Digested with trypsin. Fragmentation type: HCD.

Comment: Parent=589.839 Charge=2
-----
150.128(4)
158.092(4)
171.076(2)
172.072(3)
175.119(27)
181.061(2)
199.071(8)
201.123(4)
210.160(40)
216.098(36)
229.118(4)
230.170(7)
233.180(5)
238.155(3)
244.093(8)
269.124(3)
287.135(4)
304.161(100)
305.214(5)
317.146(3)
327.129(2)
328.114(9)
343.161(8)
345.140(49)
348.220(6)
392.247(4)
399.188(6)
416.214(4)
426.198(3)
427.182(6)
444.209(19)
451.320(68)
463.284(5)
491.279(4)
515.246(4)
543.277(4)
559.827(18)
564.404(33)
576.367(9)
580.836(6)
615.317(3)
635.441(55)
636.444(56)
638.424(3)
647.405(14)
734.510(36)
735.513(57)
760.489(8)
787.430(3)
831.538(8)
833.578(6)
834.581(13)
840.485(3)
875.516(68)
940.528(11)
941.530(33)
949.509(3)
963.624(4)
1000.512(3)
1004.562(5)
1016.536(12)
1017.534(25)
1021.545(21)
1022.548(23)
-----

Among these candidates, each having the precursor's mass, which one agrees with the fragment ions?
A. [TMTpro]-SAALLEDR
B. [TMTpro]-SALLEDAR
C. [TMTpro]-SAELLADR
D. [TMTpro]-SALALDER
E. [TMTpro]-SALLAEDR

The answer is D.

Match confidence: 0.99
Fragment ions: 175.119 (y1), 304.161 (y2), 787.430 (y7), 392.247 (b1), 463.284 (b2), 576.367 (b3), 647.405 (b4), 760.489 (b5), 875.516 (b6), 1004.562 (b7), 158.092 (y1-NH3), 287.135 (y2-NH3), 515.246 (y4-NH3), 580.836 (precursor-H2O 2+), 305.214 (intact tag)